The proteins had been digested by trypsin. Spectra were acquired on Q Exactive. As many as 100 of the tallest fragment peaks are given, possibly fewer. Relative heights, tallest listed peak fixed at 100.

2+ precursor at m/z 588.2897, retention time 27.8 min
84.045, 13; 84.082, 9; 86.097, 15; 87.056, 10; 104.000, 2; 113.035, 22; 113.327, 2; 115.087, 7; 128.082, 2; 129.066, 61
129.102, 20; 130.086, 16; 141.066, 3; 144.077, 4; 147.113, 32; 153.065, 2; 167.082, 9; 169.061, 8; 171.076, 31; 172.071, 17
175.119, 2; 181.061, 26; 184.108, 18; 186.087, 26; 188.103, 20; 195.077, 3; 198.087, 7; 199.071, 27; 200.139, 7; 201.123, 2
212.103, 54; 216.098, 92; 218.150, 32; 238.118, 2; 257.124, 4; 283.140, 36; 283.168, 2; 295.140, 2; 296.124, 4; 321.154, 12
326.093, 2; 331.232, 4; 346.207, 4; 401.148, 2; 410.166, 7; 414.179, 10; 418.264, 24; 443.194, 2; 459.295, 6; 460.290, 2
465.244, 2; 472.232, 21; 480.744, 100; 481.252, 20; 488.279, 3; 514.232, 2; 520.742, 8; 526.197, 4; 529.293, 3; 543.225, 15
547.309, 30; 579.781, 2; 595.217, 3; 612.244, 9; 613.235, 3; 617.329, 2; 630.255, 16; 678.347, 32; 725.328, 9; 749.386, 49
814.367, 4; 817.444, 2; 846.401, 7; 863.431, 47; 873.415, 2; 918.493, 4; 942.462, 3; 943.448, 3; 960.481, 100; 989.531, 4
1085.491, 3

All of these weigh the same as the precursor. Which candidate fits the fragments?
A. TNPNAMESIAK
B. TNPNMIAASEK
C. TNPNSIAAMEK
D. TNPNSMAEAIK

The answer is A.

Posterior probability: 99%
Peaks accounted for: Imm-E-H2O (84.05), Imm-K-NH3 (84.08), Imm-L/I (86.10), Imm-N (87.06), y1-H2O (129.10), y1-NH3 (130.09), y1 (147.11), int NP-CO (184.11), int NA (186.09), a2 (188.10), b2-H2O (198.09), b2-NH3 (199.07), y2-H2O (200.14), y2-NH3 (201.12), int NP (212.10), b2 (216.10), y2 (218.15), int PNA (283.14), b3-H2O (295.14), b3-NH3 (296.12), y3 (331.23), b4-NH3 (410.17), int PNAM (414.18), y4 (418.26), y9-NH3 2+ (472.23), y9 2+ (480.74), y5-H2O (529.29), int PNAME (543.23), y5 (547.31), parent-NH3 2+ (579.78), b6-NH3 (612.24), int PNAMES (630.26), y6 (678.35), y7 (749.39), y8-NH3 (846.40), y8 (863.43), y9-H2O (942.46), y9-NH3 (943.45), y9 (960.48)